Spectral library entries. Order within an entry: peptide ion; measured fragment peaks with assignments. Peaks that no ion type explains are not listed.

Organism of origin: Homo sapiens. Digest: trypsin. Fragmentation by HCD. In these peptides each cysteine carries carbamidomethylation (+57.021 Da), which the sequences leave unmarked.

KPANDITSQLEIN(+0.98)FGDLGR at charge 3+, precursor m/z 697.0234
120.081	23	immonium F
175.119	12	y(1)
197.128	5	internal IT-H2O
198.087	5	internal SQ-H2O
215.139	9	internal IT
216.097	14	internal SQ
232.140	6	y(2)
243.134	12	internal LE
345.224	36	y(3)
370.699	6	b(7)^2+
405.215	5	b(8)-H2O^2+
460.249	11	y(4)
469.238	7	b(9)-H2O^2+
478.244	10	b(9)^2+
511.250	6	y(9)^2+
517.273	45	y(5)
526.262	9	b(5)
534.789	8	b(10)^2+
599.308	6	b(11)^2+
639.342	24	b(6)
664.340	72	y(6)
675.334	8	y(12)^2+
722.384	6	b(7)-H2O
740.392	22	b(7)
761.360	5	y(7)-H2O
778.380	9	b(14)-NH3^2+
779.367	100	y(7)
809.410	6	b(8)-H2O
810.400	5	b(8)-NH3
827.418	12	b(8)
892.451	65	y(8)
937.467	9	b(9)-H2O
949.464	9	b(18)-NH3^2+
955.483	55	b(9)
1003.489	10	y(9)-H2O
1021.492	46	y(9)
1068.567	16	b(10)
1134.574	17	y(10)
1197.607	27	b(11)
Reliability: firm, 99%